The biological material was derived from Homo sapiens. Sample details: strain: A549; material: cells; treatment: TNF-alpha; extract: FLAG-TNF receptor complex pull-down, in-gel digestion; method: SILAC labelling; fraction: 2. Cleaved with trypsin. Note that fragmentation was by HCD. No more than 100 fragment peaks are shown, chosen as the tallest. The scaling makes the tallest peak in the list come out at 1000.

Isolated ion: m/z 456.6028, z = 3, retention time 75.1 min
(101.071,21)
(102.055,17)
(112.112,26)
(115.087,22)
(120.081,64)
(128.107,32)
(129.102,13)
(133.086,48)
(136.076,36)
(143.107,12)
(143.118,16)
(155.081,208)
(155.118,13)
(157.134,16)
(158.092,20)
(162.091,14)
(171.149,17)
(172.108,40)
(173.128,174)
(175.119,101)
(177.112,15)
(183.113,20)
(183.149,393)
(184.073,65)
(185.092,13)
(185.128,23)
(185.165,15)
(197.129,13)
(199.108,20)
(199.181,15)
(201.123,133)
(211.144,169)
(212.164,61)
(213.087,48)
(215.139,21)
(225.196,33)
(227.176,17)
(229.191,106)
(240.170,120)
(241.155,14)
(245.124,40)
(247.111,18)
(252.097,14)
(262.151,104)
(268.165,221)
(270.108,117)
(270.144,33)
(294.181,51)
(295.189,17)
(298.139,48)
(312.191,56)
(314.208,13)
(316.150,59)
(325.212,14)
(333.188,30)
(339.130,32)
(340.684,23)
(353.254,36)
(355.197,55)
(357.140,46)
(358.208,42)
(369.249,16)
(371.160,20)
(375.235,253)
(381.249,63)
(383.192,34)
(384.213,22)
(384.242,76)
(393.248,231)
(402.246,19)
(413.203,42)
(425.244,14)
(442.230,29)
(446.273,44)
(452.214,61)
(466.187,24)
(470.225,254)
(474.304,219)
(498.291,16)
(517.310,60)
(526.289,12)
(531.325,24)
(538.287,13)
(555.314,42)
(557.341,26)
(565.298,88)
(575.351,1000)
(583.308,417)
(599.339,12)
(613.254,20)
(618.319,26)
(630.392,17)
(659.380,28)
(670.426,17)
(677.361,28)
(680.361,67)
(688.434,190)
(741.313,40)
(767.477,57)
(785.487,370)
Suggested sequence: LSDPGIPITVLSR
Confidence: 99%
Monoisotopic mass: 1366.7820 Da
Mass error: +3.3 ppm
From protein: Tyrosine-protein kinase JAK1 (JAK1, P23458)
Precursor neutral mass: 1366.787 Da
Order not fixed by the main ion series: L1-S2
Peak annotations: 175.119: y1 +R, 262.151: y2 +S, 375.235: y3 +L, 474.304: y4 +V, 575.351: y5 +T, 688.434: y6 +I, 785.487: y7 +P, 393.248: y7^2+, 201.123: b2 +LS, 316.150: b3 +D, 413.203: b4 +P, 470.225: b5 +G, 583.308: b6 +I, 680.361: b7 +P, 158.092: y1-NH3, 245.124: y2-NH3, 358.208: y3-NH3, 557.341: y5-H2O, 670.426: y6-H2O, 767.477: y7-H2O, 384.242: y7-H2O^2+, 183.113: b2-H2O, 298.139: b3-H2O, 452.214: b5-H2O, 565.298: b6-H2O, 173.128: a2, 442.230: a5, 555.314: a6, 155.081: internal-PG, 183.149: internal-IP-CO, 185.092: internal-DP-CO, 197.129: internal-IT-H2O, 211.144: internal-IP, 213.087: internal-DP, 215.139: internal-IT, 268.165: internal-PGI, 270.108: internal-DPG, 294.181: internal-PIT-H2O, 312.191: internal-PIT, 314.208: internal-ITV, 357.140: internal-SDPG, 381.249: internal-GIPI, 383.192: internal-DPGI